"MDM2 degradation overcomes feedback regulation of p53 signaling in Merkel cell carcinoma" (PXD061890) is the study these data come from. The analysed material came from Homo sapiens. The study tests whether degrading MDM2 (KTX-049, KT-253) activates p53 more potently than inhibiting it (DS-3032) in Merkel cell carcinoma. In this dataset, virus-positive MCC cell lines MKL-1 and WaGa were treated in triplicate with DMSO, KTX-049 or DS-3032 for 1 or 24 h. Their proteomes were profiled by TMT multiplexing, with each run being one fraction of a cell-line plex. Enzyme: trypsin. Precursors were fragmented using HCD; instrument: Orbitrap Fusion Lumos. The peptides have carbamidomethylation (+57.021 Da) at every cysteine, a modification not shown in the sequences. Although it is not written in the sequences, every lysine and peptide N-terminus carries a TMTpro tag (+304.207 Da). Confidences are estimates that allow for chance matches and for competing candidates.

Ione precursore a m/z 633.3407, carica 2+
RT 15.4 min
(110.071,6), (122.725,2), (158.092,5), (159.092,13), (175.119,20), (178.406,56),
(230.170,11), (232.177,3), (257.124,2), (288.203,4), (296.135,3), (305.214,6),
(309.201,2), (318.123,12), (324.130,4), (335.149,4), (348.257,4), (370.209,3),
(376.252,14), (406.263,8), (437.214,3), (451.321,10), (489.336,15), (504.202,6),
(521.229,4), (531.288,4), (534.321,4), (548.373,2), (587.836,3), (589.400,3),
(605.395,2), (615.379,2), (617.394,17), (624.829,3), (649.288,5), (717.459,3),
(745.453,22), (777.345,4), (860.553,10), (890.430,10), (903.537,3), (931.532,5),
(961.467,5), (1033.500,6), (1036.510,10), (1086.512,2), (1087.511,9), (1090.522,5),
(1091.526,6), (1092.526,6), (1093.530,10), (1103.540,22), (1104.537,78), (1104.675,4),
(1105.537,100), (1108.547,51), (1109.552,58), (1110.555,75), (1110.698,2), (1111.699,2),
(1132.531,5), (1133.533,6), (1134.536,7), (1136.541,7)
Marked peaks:
745.453: b4
175.119: y1
617.394: b3
489.336: b2
376.252: b1
159.092: immonium W
318.123: y2-NH3
890.430: y6
504.202: y3-NH3
305.214: whole tag
931.532: b5
158.092: y1-NH3
649.288: y4
335.149: y2
777.345: y5
348.257: a1
521.229: y3
903.537: a5
370.209: int(LQQ)
624.829: precursor-NH3(2+)
589.400: a3
717.459: a4
Best candidate: ALQQWCR
Probability correct: 99%
Runners-up: n/a
Modified residues: only the fixed ones
Molecular formula: C49[13C]7H89N15[15N]2O14S
Calculated mass: 1264.6671 Da
Precursor error: -0.2 ppm
Cleavages seen: 6 of 6
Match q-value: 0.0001
From protein: MICAL-like protein 2 (MICALL2, Q8IY33)